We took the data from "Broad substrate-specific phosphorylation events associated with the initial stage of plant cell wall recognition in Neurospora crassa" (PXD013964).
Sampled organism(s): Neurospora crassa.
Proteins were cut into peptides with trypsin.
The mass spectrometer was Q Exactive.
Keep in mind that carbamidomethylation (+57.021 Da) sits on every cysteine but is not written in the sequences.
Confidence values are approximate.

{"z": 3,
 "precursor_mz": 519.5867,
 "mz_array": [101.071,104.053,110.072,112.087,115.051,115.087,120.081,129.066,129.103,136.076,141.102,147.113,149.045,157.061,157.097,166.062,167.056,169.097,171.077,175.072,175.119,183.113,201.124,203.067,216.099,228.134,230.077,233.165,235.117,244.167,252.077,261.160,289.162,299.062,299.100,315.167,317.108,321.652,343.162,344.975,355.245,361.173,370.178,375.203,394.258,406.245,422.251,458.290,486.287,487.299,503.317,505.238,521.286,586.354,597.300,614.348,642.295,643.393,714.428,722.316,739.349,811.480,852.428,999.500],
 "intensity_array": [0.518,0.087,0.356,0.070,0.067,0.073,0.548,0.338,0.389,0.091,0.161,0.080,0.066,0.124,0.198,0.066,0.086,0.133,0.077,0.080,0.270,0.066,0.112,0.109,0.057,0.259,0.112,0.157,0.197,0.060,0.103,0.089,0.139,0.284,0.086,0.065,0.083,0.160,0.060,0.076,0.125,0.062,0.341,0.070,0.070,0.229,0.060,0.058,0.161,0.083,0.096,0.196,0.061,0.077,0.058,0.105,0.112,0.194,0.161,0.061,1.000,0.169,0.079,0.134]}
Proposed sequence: GASDGGIFIPHSENR [0.99]
PTMs: none
Monoisotopic mass: 1555.7379 Da
Precursor mass error: +0.2 ppm
Share of listed intensity explained: 58%
Bond coverage: 9 of 14
Protein match: Large ribosomal subunit protein uL18 (rpl-5, O59953)
Position in protein: 168-182
Measured neutral mass: 1555.738 Da
Annotation: 101.071 a2, 110.072 immonium H, 112.087 immonium R-17, 115.051 int GG, 120.081 immonium F, 129.066 b2, 175.072 int SD-28, 175.119 y1, 203.067 int SD, 216.099 b3, 228.134 int GGI, 230.077 int DGG, 233.165 int IF-28, 235.117 int PH, 261.160 int IF, 289.162 y2, 317.108 int SDGG, 321.652 y5^2, 343.162 int DGGI, 361.173 y6-18^2, 370.178 y6^2, 375.203 int GGIF, 505.238 y4, 642.295 y5, 722.316 y6-17, 739.349 y6, 852.428 y7, 999.500 y8